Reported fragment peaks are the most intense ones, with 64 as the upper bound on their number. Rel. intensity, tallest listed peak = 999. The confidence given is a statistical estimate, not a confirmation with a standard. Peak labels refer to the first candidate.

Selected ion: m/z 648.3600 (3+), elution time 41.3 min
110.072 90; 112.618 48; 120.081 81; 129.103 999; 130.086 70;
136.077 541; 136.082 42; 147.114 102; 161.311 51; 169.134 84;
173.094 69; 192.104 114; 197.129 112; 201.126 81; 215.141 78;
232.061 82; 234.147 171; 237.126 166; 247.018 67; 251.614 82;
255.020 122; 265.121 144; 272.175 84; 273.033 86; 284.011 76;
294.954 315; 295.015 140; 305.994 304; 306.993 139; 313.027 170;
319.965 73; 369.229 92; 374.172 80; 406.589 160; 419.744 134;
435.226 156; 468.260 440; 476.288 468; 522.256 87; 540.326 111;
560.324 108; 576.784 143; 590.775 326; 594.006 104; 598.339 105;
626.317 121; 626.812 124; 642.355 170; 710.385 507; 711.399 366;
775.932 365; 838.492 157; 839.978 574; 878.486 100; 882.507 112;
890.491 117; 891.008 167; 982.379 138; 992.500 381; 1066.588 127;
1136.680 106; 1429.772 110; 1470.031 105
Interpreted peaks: y1 +K at 147.11, y2 +S at 234.15, y4 +PH at 468.26, y6 +EL at 710.39, y7 +K at 838.49, y7++ at 419.74, y8++ +I at 476.29, y9 +D at 1066.59, y12++ +ELL at 711.40, y13++ +E at 775.93, y14++ +K at 839.98, y14+++ at 560.32, y15++ +T at 890.49, y15+++ at 594.01, b2 +YT at 265.12, b4 +KE at 522.26, b8 at 992.50, y1-H2O at 129.10, y1-NH3 at 130.09, a2 at 237.13, prec-H2O+++ at 642.36, Imm-H at 110.07, Imm-Y at 136.08
Putative peptide: YTKEELLDIKELPHSK (confident)
Elemental formula: C88H143N21O28
Precursor error: +8.8 ppm
Bonds covered: 11 of 15
From protein: Eukaryotic translation initiation factor 4E transporter (EIF4ENIF1, Q9NRA8)
Protein positions: 30-45
Organism: Homo sapiens
Order taken from the database: E5-L7, E11-L12, P13-H14

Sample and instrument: Species: Homo sapiens. Digestion of the proteins employed trypsin. Which fragmentation method? HCD.